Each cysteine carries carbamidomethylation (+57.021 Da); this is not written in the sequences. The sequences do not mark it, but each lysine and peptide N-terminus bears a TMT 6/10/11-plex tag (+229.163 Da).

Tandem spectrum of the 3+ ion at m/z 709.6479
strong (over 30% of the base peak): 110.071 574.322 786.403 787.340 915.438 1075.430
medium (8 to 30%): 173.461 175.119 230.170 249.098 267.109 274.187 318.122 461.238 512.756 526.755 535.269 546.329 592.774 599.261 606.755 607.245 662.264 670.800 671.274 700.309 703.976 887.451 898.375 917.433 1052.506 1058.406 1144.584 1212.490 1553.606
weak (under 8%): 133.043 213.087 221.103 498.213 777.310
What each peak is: 175.119 [y(1) +R], 498.213 [y(3) +YC], 599.261 [y(4) +T], 700.309 [y(5) +T], 787.340 [y(6) +S], 1075.430 [y(8) +CQ], 1212.490 [y(9) +H], 671.274 [y(10)^2 +E], 1553.606 [y(12) +PD], 777.310 [y(12)^2], 461.238 [b(2) +AC], 574.322 [b(3) +L], 786.403 [b(5) +PD], 915.438 [b(6) +E], 1052.506 [b(7) +H], 526.755 [b(7)^2], 670.800 [b(9)^2 +CQ], 318.122 [y(2)-17], 898.375 [y(7)-17], 1058.406 [y(8)-17], 662.264 [y(10)-18^2], 546.329 [a(3)], 887.451 [a(6)], 703.976 [parent-17^3], 213.087 [internal PD], 249.098 [internal EH-18], 267.109 [internal EH], 110.071 [imm(H)], 133.043 [imm(C(cam))], 230.170 [tag ion]
Interpretation: ACLPDEHCQSTTYCR (confident)
Modifications: only the fixed ones
Mass error: +1.7 ppm
Bonds covered: 10 of 14

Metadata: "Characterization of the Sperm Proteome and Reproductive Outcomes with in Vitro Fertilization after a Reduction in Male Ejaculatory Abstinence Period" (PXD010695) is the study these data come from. Species of origin: Homo sapiens. The protease here was trypsin. Instrument: Orbitrap Fusion; fragmentation: HCD.